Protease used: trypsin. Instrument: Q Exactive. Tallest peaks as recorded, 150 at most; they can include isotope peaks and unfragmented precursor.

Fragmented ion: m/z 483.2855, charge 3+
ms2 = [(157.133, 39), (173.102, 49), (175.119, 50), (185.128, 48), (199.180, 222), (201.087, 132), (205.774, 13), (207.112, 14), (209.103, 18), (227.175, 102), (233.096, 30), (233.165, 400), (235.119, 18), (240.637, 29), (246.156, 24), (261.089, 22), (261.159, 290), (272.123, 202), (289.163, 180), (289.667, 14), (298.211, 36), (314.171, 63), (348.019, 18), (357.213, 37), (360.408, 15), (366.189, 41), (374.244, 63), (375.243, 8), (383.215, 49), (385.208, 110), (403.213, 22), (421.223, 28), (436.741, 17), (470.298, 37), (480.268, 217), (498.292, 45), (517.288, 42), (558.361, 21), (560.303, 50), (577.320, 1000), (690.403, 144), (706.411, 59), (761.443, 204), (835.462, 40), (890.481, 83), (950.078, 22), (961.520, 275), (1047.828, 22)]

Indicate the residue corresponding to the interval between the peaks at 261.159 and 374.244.
gap=113.085; residue=leucine or isoleucine (L/I); residue mass=113.084

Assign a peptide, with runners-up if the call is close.
1. FLLIAEALPPHAR (firm, 99%)

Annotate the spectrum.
[(157.133, "int. IA-CO"), (175.119, "y1"), (185.128, "int. IA"), (199.180, "int. LL-CO"), (201.087, "int. AE"), (209.103, "int. HA"), (227.175, "int. LL"), (233.165, "a2"), (235.119, "int. PH"), (240.637, "y4(2+)"), (246.156, "y2"), (261.159, "b2"), (272.123, "int. AEA"), (289.163, "y5(2+)"), (289.667, "y5(2+) 13C"), (298.211, "int. LIA"), (314.171, "int. IAE"), (366.189, "y3-NH3"), (374.244, "b3"), (383.215, "y3"), (385.208, "int. IAEA"), (436.741, "y8-H2O(2+)"), (480.268, "y4"), (558.361, "b5"), (577.320, "y5"), (690.403, "y6"), (761.443, "y7"), (890.481, "y8"), (961.520, "y9")]